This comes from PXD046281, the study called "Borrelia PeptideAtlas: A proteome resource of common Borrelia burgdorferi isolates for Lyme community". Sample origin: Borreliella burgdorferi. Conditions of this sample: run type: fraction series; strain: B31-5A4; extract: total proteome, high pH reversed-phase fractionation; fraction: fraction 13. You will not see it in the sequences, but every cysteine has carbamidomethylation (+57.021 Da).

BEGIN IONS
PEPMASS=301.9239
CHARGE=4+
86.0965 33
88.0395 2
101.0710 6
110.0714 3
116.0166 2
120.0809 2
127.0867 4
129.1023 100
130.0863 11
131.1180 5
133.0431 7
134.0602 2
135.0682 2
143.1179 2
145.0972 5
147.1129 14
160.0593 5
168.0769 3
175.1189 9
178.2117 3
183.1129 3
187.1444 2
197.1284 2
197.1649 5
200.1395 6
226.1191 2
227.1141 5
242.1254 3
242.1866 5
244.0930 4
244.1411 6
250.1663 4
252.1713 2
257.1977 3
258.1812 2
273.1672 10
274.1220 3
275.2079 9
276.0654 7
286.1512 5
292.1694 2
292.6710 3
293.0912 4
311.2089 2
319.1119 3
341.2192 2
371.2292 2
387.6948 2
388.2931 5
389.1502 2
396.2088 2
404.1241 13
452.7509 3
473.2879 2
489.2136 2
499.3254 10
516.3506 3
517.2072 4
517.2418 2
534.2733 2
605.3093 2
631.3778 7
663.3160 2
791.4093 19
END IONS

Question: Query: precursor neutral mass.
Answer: 1203.666 Da, obtained as 4 × (m/z − 1.00728).

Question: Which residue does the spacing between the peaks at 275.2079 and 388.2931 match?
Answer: With a residue mass of 113.0841, leucine or isoleucine (L/I) matches the gap of 113.0852.

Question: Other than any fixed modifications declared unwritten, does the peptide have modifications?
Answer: Nope.

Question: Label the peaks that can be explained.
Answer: 86.0965: imm(L/I), 88.0395: imm(D), 101.0710: imm(Q), 129.1023: y_1-H2O, 130.0863: y_1-NH3, 133.0431: imm(C(cam)), 145.0972: a_2, 147.1129: y_1, 250.1663: y_4-NH3++, 257.1977: y_2-H2O, 258.1812: y_2-NH3, 275.2079: y_2, 387.6948: y_6-NH3++, 388.2931: y_3, 389.1502: internal ICD, 396.2088: y_6++, 404.1241: internal CDQ, 452.7509: y_7++, 499.3254: y_4-NH3, 516.3506: y_4, 517.2072: internal ICDQ, 517.2418: internal KICD, 631.3778: y_5, 791.4093: y_6

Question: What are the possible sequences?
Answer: TAKICDQLKK
Estimated probability: 0.99

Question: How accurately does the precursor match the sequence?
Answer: Error +1.6 ppm vs. calculated m/z 301.9234.

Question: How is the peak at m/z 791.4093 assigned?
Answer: You are looking at y_6 at m/z 791.4093, which corresponds to the last 6 residues (CDQLKK), charge 1+.